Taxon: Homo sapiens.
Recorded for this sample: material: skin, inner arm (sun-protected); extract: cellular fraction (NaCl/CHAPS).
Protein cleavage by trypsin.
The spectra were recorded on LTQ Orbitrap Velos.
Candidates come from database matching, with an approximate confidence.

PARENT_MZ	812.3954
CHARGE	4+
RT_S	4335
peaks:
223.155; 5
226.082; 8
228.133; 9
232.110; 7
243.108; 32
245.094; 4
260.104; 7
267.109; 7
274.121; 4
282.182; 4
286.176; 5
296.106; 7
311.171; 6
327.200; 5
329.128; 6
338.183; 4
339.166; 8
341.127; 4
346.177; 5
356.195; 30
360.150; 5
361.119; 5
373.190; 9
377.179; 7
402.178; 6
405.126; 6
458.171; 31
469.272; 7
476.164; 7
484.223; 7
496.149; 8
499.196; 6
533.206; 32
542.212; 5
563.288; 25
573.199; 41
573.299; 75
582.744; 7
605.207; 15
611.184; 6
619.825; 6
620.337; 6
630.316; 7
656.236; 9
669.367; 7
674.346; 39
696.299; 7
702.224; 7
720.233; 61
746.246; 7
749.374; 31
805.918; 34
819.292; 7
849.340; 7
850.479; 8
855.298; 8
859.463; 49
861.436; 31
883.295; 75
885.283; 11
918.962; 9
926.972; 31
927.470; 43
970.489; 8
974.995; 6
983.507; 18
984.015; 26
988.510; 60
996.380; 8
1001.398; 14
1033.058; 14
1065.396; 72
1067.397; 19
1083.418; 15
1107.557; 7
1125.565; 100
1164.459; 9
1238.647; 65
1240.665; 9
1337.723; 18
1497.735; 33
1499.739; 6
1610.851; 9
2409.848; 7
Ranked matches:
- M[Oxidation]PC[Carbamidomethyl]AEDYLSVVLNQLC[Carbamidomethyl]VLHEK[Carbamidomethyl]TPVSDR (confidence 0.80)
- MP[Oxidation]C[Carbamidomethyl]AEDYLSVVLNQLC[Carbamidomethyl]VLHEK[Carbamidomethyl]TPVSDR (confidence 0.10)
The site of the modification is ambiguous.
Taxon: Homo sapiens | Precursor neutral mass: 3245.552 Da
Fragment ions (first sequence): 228.133 = int. LN; 232.110 = int. C[Carbamidomethyl]V-CO; 243.108 = int. NQ; 245.094 = b2+; 260.104 = int. C[Carbamidomethyl]V; 267.109 = int. HE; 274.121 = int. LC[Carbamidomethyl]; 286.176 = int. SVV; 327.200 = int. VLN; 329.128 = int. PC[Carbamidomethyl]A; 341.127 = b3-CH4SO+; 356.195 = int. LNQ; 360.150 = y3-NH3+; 361.119 = int. C[Carbamidomethyl]AE; 373.190 = int. LC[Carbamidomethyl]V; 377.179 = y3+; 402.178 = int. QLC[Carbamidomethyl]; 405.126 = b3+; 458.171 = int. PC[Carbamidomethyl]AE; 476.164 = b4+; 563.288 = y9++; 573.199 = int. PC[Carbamidomethyl]AED; 573.299 = y5+; 605.207 = b5+; 619.825 = y10++; 656.236 = b6-CH4SO+; 669.367 = y11++; 674.346 = y6+; 702.224 = b6-H2O+; 720.233 = b6+; 749.374 = y12++; 805.918 = y13++; 819.292 = b7-CH4SO+; 855.298 = a7+; 859.463 = y7+; 861.436 = y14-NH3++; 883.295 = b7+; 926.972 = y15++; 927.470 = y15++ M+1; 970.489 = y8-H2O+; 974.995 = y16-NH3++; 983.507 = y16++; 984.015 = y16++ M+1; 988.510 = y8+; 996.380 = b8+; 1033.058 = y17++; 1065.396 = b9-H2O+; 1083.418 = b9+; 1107.557 = y9-H2O+; 1125.565 = y9+; 1164.459 = b10-H2O+; 1238.647 = y10+; 1337.723 = y11+; 1497.735 = y12+; 1610.851 = y13+